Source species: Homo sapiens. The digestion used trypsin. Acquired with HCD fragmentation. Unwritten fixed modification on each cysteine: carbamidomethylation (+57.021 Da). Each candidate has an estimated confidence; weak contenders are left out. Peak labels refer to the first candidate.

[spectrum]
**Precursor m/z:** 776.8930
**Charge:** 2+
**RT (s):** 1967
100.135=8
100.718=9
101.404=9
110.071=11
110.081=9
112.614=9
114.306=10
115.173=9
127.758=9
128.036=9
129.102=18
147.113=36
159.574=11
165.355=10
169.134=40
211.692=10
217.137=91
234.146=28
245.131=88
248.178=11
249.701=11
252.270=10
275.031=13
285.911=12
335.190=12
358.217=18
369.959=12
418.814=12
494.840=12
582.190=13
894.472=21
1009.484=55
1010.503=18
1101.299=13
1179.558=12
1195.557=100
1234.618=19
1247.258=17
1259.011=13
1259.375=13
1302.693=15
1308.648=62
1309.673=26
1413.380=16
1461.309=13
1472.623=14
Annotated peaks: 147.113 y1, 234.146 y2, 335.190 y3, 894.472 y8, 1009.484 y9, 1195.557 y10, 1308.648 y11, 245.131 b2, 358.217 b3, 129.102 y1-H2O, 217.137 a2
Putative IDs:
  LMIWDTRSNTTSK | 0.99
Modifications: none | Theoretical neutral mass: 1551.7715 Da | Precursor error: -0.1 ppm | Species: Homo sapiens | Measured neutral mass: 1551.771 Da